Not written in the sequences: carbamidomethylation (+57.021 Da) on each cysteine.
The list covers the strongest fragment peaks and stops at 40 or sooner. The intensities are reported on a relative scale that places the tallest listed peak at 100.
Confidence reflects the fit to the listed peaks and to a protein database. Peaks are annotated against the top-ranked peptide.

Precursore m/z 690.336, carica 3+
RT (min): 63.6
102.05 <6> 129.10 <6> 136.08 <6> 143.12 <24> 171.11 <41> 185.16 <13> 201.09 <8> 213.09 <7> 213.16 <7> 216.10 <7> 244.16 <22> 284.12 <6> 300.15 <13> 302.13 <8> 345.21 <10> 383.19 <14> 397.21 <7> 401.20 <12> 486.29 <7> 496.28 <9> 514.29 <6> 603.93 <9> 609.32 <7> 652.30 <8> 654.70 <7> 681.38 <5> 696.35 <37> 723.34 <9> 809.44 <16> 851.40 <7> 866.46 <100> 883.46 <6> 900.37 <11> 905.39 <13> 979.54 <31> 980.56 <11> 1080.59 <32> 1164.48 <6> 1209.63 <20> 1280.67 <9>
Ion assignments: 652.30 (y5), 723.34 (y6 +A), 851.40 (y7 +Q), 213.16 (b2 +IV), 185.16 (a2), 102.05 (immonium E), 136.08 (immonium Y)
Matches: {"IVSEKDFAQAEQAYENAR": "60%", "none of these": "40%"}
Another precursor seems to contribute: VAETLGISTYTPK (2+, m/z 690.37): 171.11 (b2), 244.16 (y2), 300.15 (b3), 345.21 (y3), 401.20 (b4), 514.29 (b5), 609.32 (y5), 696.35 (y6), 809.44 (y7), 866.46 (y8), 979.54 (y9), 1080.59 (y10), 1209.63 (y11), 1280.67 (y12)

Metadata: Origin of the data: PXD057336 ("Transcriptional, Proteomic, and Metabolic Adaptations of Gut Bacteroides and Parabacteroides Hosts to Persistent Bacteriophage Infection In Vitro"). enzyme=trypsin. Peptides were fragmented with HCD and the spectra were recorded on Orbitrap Exploris 480.